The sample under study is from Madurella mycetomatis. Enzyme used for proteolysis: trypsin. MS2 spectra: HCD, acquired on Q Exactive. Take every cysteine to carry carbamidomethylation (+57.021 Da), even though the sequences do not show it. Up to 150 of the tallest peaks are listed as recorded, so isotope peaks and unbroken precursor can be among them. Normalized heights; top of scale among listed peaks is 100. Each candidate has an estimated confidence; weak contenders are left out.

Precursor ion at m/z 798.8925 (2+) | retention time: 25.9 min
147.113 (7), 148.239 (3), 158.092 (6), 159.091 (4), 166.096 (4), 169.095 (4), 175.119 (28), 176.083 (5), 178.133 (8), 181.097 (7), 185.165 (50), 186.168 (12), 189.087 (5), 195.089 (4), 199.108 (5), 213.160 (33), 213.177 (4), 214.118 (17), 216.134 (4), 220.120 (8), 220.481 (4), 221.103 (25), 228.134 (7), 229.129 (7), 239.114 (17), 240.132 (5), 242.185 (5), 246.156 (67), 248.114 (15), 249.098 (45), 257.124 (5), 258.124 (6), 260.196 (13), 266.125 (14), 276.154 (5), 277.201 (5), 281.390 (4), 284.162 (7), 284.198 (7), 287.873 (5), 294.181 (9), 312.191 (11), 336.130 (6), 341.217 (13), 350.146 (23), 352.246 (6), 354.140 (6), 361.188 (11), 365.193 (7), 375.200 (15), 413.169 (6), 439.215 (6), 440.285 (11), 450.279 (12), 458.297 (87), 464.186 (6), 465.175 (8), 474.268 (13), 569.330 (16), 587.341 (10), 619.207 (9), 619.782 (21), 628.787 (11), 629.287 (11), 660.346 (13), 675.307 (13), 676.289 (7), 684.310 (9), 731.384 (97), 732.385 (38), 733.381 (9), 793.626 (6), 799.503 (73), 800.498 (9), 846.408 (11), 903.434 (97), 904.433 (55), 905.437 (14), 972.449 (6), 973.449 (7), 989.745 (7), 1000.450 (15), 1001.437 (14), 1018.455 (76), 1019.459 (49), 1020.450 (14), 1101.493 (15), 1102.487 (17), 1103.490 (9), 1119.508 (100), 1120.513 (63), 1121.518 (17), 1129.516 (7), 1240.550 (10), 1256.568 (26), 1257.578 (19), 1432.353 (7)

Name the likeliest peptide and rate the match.
IVQHTN(+0.98)GDAWVEAR (99%)

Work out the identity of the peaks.
158.092 = y1-NH3; 159.091 = immonium W; 175.119 = y1; 185.165 = a2; 186.168 = a2 M+1; 213.160 = b2; 221.103 = internal HT-H2O; 228.134 = internal VQ; 229.129 = y2-NH3; 239.114 = internal HT; 246.156 = y2; 258.124 = internal AW; 266.125 = internal QH; 336.130 = internal HTN(+0.98)-H2O; 341.217 = b3; 354.140 = internal HTN(+0.98); 365.193 = internal VQH; 375.200 = y3; 474.268 = y4; 619.782 = y11-H2O^2; 628.787 = y11^2; 629.287 = y11^2 M+1; 660.346 = y5; 731.384 = y6; 732.385 = y6 M+1; 846.408 = y7; 903.434 = y8; 904.433 = y8 M+1; 905.437 = y8 M+2; 1000.450 = y9-H2O; 1001.437 = y9-NH3; 1018.455 = y9; 1019.459 = y9 M+1; 1101.493 = y10-H2O; 1102.487 = y10-NH3; 1103.490 = y10-NH3 M+1; 1119.508 = y10; 1120.513 = y10 M+1; 1121.518 = y10 M+2; 1256.568 = y11; 1257.578 = y11 M+1

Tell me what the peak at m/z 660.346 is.
Ion: y5. m/z: 660.346. Corresponds to the last 5 residues (WVEAR), charge 1+.

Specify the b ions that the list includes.
b2 and b3.